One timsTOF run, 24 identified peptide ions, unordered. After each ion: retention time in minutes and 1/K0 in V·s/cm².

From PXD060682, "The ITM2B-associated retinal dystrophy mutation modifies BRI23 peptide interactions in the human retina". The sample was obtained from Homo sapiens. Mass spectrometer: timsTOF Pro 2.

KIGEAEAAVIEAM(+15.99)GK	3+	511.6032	31.1	0.841
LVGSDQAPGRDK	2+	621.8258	6.5	0.928
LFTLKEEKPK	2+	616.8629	13.8	0.974
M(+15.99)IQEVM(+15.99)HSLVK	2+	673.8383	27.4	0.998
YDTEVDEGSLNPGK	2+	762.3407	16.2	1.010
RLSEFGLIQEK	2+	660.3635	24.7	0.987
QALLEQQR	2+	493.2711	11.2	0.845
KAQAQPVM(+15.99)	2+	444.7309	4.9	0.770
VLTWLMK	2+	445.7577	33.6	0.764
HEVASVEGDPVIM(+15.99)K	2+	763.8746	18.2	1.059
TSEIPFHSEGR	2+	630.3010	14.0	0.942
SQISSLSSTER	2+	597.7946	12.1	0.894
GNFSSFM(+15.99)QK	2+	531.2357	22.3	0.841
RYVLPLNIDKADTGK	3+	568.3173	25.1	0.884
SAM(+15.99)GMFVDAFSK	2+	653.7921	38.5	0.938
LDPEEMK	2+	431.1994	11.7	0.767
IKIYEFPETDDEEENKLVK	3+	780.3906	27.5	1.015
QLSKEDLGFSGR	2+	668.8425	16.7	0.973
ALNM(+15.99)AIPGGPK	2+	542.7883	24.3	0.858
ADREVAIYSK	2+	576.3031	10.3	0.907
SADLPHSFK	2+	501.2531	13.2	0.849
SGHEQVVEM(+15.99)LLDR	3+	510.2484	32.8	0.768
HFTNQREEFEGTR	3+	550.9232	9.1	0.845
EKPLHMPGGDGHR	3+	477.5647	7.6	0.768